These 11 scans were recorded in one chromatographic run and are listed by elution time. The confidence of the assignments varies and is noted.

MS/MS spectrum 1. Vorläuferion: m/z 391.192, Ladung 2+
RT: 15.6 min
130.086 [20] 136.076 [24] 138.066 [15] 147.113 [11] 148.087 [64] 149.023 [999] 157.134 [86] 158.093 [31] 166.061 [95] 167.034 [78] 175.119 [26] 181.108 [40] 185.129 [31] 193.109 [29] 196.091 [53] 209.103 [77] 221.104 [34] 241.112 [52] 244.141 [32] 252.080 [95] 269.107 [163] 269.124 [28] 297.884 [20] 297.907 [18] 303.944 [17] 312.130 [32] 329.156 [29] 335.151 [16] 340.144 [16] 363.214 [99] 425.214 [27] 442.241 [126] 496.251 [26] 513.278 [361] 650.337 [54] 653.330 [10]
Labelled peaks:
- 513.278: y5
- 269.107: b2
- 442.241: y4
- 650.337: y6
- 241.112: a2
- 312.130: y3-NH3
- 158.093: y1-NH3
- 329.156: y3
- 425.214: y4-NH3
- 496.251: y5-NH3
- 175.119: y1
- 340.144: b3
Proposed peptide: MHAIN[-17.0265]GR (75%)
Precursor neutral mass: 780.369 Da

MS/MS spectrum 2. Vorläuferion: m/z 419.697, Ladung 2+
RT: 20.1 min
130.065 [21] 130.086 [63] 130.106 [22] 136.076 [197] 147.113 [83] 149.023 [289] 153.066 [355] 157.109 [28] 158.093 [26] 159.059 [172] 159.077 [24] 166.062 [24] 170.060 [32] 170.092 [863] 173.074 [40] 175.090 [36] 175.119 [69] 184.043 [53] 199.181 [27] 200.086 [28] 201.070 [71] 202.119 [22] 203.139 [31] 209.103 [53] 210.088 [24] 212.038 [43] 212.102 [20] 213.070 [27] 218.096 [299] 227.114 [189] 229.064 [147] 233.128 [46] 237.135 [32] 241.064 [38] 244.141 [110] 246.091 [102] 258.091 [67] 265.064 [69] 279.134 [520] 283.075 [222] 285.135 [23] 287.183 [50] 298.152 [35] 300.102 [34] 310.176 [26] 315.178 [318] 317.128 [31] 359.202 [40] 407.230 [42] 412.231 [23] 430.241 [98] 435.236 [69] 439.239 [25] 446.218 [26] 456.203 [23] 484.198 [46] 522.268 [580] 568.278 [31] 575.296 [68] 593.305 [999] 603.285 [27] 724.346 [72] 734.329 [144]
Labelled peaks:
- 593.305: y5
- 522.268: y4
- 279.134: y2
- 315.178: internal ASR
- 218.096: a2
- 136.076: Y immonium
- 229.064: b2-NH3
- 244.141: internal SR
- 246.091: b2
- 724.346: y6
- 435.236: y3
- 575.296: y5-H2O
- 300.102: b3-NH3
- 317.128: b3
- 446.218: internal MASR
- 159.077: internal AS
- 412.231: internal ASRP
Proposed peptide: NMASRPY (98%)
Precursor neutral mass: 837.379 Da

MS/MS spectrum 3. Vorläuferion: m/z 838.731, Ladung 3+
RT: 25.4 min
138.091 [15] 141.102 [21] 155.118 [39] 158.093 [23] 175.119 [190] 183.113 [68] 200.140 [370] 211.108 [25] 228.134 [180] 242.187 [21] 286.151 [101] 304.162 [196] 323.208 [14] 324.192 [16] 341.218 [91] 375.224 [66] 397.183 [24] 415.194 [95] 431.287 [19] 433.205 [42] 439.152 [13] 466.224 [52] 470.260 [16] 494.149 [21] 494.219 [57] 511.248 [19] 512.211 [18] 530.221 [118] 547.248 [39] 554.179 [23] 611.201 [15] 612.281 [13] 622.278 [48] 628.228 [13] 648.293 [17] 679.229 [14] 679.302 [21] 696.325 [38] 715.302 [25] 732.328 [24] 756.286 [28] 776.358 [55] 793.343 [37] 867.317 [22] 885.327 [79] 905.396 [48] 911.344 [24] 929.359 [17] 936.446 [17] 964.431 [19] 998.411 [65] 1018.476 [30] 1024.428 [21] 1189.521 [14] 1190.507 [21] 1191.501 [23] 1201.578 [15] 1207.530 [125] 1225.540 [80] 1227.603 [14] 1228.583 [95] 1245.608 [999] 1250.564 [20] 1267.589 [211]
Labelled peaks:
- 200.140: a2
- 304.162: y2
- 175.119: y1
- 228.134: b2
- 286.151: y2-H2O
- 341.218: b3
- 211.108: b2-NH3
- 158.093: y1-NH3
- 324.192: b3-NH3
- 323.208: b3-H2O
Proposed peptide: VQLN[+0.9840]FSAMASEVEEVKRC[+57.0215]MER (75%)
Precursor neutral mass: 2513.171 Da

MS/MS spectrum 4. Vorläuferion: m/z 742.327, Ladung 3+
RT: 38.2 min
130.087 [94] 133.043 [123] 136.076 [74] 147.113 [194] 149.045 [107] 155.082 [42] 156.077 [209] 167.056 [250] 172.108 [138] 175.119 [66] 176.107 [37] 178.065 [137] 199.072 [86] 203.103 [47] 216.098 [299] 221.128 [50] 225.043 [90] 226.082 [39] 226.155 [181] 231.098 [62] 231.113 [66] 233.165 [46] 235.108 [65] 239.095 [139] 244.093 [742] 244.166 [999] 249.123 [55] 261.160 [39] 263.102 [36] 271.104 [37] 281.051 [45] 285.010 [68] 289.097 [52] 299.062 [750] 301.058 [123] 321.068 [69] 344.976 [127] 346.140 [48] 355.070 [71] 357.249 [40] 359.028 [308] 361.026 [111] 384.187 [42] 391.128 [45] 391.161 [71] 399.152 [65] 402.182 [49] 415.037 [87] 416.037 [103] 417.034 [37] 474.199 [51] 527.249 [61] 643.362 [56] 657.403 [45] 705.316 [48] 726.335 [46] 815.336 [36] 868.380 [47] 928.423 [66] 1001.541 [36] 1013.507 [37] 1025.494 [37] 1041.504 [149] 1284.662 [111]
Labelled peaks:
- 244.166: y2
- 244.093: b2
- 216.098: a2
- 147.113: y1
- 226.155: y2-H2O
- 133.043: C(cam) immonium
- 1284.662: y12
- 130.087: y1-NH3
- 391.161: b3
- 399.152: internal PADD
- 527.249: internal PADDK
- 289.097: internal AGC[+57.0215]
- 474.199: b4-H2O
- 402.182: internal AGC[+57.0215]L
- 391.128: internal TEC[+57.0215]
- 357.249: y3
- 226.082: b2-H2O
- 1001.541: y9
Proposed peptide: [+57.0215]-ADFTEC[+57.0215]C[+57.0215]PADDKAGC[+57.0215]LIPK (40%)
Precursor neutral mass: 2223.959 Da

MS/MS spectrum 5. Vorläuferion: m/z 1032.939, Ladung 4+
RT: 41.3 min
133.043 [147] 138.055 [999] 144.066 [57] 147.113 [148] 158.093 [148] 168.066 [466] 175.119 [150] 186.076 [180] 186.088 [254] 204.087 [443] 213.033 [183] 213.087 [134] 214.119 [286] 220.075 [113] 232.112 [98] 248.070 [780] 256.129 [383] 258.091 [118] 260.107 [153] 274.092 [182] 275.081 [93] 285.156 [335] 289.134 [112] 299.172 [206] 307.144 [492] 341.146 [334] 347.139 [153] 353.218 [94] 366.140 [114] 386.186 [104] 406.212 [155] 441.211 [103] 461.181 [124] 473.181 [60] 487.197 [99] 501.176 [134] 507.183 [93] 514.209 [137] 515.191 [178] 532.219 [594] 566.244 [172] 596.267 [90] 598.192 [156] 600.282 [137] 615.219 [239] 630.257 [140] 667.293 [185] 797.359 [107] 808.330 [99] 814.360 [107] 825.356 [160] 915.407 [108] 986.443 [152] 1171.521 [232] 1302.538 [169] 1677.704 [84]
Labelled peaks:
- 248.070: b2
- 532.219: b5
- 307.144: y2
- 285.156: internal VNA
- 341.146: internal PDQ
- 615.219: internal PDQC[+57.0215]N
- 1171.521: y10
- 299.172: internal NAI
- 667.293: y5
- 515.191: b5-NH3
- 566.244: y4
- 406.212: y3
- 347.139: b3
- 986.443: y8
- 147.113: y1
- 133.043: C(cam) immonium
- 630.257: internal PC[+57.0215]KED
- 514.209: b5-H2O
- 501.176: internal PDQC[+57.0215]
- 461.181: b4
- 220.075: a2
- 289.134: y2-H2O
- 915.407: y7
- 814.360: y6
- 386.186: internal PC[+57.0215]K
Proposed peptide: SC[+57.0215]VNAIPDQC[+57.0215]NPLPC[+57.0215]KEDGYM[+15.9949]SC[+57.0215]KDGQATFTC[+57.0215]VC[+57.0215]K picked at isotope +2 (65%); SC[+57.0215]VNAIPDQC[+57.0215]NP[+15.9949]LPC[+57.0215]KEDGYMSC[+57.0215]KDGQATFTC[+57.0215]VC[+57.0215]K picked at isotope +2 (10%); SC[+57.0215]VNAIPDQC[+57.0215]NPLP[+15.9949]C[+57.0215]KEDGYMSC[+57.0215]KDGQATFTC[+57.0215]VC[+57.0215]K picked at isotope +2 (10%)
Positional isomers that this scan does not fully resolve.
Precursor neutral mass: 4127.727 Da (M+2 peak)

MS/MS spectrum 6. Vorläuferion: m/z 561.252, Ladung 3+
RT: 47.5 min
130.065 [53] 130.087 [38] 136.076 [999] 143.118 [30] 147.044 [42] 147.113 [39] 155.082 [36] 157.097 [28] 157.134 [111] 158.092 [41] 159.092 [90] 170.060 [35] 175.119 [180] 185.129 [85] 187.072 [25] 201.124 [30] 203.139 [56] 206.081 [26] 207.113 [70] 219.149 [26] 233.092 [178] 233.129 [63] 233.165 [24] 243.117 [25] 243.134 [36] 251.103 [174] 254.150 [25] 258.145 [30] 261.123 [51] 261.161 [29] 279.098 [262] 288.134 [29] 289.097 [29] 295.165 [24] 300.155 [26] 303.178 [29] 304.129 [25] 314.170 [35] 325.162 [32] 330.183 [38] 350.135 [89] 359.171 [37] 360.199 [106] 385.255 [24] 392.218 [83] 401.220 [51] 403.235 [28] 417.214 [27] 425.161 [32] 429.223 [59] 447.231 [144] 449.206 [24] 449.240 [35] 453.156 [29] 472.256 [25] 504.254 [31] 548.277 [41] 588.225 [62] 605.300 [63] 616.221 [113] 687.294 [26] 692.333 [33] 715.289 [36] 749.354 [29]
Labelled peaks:
- 136.076: Y immonium
- 279.098: b2
- 175.119: y1
- 251.103: a2
- 447.231: y4
- 616.221: b5
- 157.134: internal AL-CO
- 360.199: y3
- 350.135: b3
- 185.129: internal AL
- 605.300: y6
- 588.225: a5
- 429.223: y4-H2O
- 158.092: y1-NH3
- 548.277: y5
- 715.289: b6
- 692.333: y7
- 453.156: internal DALE[+23.9581]
- 749.354: y8
- 303.178: y2
- 687.294: a6
- 300.155: internal DAL
- 187.072: internal DA
Proposed peptide: YDALEVFAGSGTSGQR plus an aluminium ion in place of three protons (+23.958 Da), site not determined (90%)
Precursor neutral mass: 1680.734 Da

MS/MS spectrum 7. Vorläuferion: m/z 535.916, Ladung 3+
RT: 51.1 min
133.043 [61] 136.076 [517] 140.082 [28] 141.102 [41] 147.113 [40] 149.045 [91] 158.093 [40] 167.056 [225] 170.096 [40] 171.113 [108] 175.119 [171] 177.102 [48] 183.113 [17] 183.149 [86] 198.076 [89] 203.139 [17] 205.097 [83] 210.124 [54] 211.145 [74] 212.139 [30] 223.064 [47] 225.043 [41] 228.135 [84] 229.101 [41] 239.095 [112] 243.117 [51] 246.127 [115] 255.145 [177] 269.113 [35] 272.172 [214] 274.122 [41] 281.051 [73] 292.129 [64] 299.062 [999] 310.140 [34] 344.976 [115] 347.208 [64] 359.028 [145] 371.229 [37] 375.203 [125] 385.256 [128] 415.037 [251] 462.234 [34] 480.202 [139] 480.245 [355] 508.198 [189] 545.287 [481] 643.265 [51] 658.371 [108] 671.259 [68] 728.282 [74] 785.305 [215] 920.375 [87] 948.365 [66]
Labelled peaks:
- 136.076: Y immonium
- 545.287: y4
- 785.305: b7
- 272.172: y2
- 508.198: b4
- 255.145: y2-NH3
- 175.119: y1
- 480.202: a4
- 385.256: y3
- 246.127: a2
- 658.371: y5
- 920.375: a8
- 728.282: b6
- 671.259: b5
- 948.365: b8
- 133.043: a1
- 643.265: a5
- 274.122: b2
- 158.093: y1-NH3
Proposed peptide: C[+57.0215]IN[-17.0265]HYGGYLC[+57.0215]LPR (75%)
Precursor neutral mass: 1604.726 Da

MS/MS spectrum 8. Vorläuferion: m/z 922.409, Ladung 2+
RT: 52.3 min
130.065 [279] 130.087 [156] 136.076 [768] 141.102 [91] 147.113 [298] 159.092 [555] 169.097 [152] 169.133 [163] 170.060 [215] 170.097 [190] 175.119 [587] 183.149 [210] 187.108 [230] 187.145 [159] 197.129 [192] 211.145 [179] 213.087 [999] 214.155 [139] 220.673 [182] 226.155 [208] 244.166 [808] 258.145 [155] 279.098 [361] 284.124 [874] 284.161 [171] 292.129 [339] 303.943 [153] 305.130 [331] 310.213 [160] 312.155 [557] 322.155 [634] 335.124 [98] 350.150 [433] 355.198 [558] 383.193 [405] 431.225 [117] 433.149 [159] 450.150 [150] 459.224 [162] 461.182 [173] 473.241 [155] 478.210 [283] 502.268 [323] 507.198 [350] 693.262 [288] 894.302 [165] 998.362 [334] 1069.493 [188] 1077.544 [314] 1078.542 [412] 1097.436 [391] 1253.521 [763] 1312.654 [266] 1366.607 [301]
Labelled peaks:
- 136.076: Y immonium
- 1253.521: y11
- 322.155: a2
- 175.119: y1
- 159.092: W immonium
- 350.150: b2
- 1097.436: y9
- 507.198: y4
- 998.362: y8
- 1366.607: y12
- 693.262: y6
- 478.210: b3
- 461.182: b3-NH3
- 894.302: y7-NH3
- 433.149: y3-NH3
Proposed peptide: WYQIGVVSW[+31.9898]GEGC[+57.0215]DR (90%)
Precursor neutral mass: 1842.803 Da

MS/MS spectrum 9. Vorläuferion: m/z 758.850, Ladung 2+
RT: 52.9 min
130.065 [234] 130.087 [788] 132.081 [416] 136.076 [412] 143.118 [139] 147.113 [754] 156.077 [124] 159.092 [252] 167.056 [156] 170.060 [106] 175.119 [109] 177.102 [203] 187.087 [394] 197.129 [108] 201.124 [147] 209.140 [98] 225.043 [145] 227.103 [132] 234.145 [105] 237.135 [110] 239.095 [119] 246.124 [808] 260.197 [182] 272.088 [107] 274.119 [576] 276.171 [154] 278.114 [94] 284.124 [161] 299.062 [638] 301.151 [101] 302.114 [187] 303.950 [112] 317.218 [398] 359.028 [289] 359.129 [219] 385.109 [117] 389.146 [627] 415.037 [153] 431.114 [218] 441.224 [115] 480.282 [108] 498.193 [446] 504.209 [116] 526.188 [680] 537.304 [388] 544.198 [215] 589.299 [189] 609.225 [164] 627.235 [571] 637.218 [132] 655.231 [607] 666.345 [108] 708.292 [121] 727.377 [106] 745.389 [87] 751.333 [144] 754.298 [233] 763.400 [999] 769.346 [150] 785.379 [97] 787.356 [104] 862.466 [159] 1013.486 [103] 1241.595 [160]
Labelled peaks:
- 763.400: y7
- 246.124: a2
- 130.087: y1-NH3
- 147.113: y1
- 526.188: b4
- 655.231: b5
- 274.119: b2
- 627.235: a5
- 498.193: a4
- 136.076: Y immonium
- 317.218: y3
- 537.304: y5
- 159.092: W immonium
- 754.298: b6
- 260.197: y2
- 284.124: internal PEG
- 862.466: y8
- 227.103: internal PE
- 637.218: b5-H2O
- 385.109: a3
- 504.209: internal PEGYG
- 480.282: y4
- 197.129: internal VP
- 666.345: y6
- 278.114: internal GYG
- 745.389: y7-H2O
Proposed peptide: SWDIEVPEGYGIK plus an aluminium ion in place of three protons (+23.958 Da), site not determined (90%)
Precursor neutral mass: 1515.685 Da

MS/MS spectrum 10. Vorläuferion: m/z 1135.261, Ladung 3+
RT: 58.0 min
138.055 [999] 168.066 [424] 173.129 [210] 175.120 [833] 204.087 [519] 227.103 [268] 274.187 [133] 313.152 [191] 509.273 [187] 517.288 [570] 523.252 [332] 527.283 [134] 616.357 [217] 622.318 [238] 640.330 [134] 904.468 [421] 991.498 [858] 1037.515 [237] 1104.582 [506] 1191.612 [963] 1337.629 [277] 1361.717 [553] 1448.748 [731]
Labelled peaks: no ion series assigned
Proposed peptide: no reliable match
Precursor neutral mass: 3402.761 Da

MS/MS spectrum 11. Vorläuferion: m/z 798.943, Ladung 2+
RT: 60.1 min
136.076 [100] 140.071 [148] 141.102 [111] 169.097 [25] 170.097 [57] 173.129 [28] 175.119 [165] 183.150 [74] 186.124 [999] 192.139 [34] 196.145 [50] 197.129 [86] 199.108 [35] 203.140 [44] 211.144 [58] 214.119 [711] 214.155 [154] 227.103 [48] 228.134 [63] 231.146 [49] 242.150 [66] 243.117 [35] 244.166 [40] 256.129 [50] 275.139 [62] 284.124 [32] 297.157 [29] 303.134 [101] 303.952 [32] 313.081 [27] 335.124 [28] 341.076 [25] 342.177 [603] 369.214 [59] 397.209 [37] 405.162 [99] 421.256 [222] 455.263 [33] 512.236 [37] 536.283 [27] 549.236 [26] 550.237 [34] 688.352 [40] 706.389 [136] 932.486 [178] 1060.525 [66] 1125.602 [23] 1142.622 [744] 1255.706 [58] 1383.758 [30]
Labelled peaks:
- 186.124: a2
- 1142.622: y10
- 214.119: b2
- 342.177: b3
- 421.256: y3
- 932.486: y8
- 175.119: y1
- 214.155: internal QI-CO
- 706.389: y6
- 183.150: internal IP-CO
- 242.150: internal QI
- 228.134: internal VQ
- 1255.706: y11
- 211.144: internal IP
- 227.103: internal PE
- 397.209: internal LPEG
- 512.236: internal PEGID
- 199.108: internal PE-CO
- 455.263: b4
- 284.124: internal PEG
- 1383.758: y12
- 536.283: y4
- 1125.602: y10-NH3
Proposed peptide: [+57.0215]-GVQIPLPEGIDFVR (70%)
Precursor neutral mass: 1595.871 Da

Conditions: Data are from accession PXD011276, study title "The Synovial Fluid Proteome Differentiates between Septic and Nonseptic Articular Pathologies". Organism of origin: Equus caballus. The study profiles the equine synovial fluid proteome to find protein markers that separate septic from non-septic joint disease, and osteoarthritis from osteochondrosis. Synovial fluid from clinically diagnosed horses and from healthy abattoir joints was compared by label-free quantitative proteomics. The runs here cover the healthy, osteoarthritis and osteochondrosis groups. Synovial fluid treated with hyaluronidase, low-abundance proteins enriched with ProteoMiner beads, on-bead trypsin digestion with RapiGest; nano-LC C18 2 h gradient, Q Exactive HF positive DDA top12 HCD; Progenesis QI label-free quantification. The sample: material: synovial fluid; health: osteochondrosis; extract: ProteoMiner low-abundance protein enrichment, on-bead tryptic digest. The protease here was trypsin.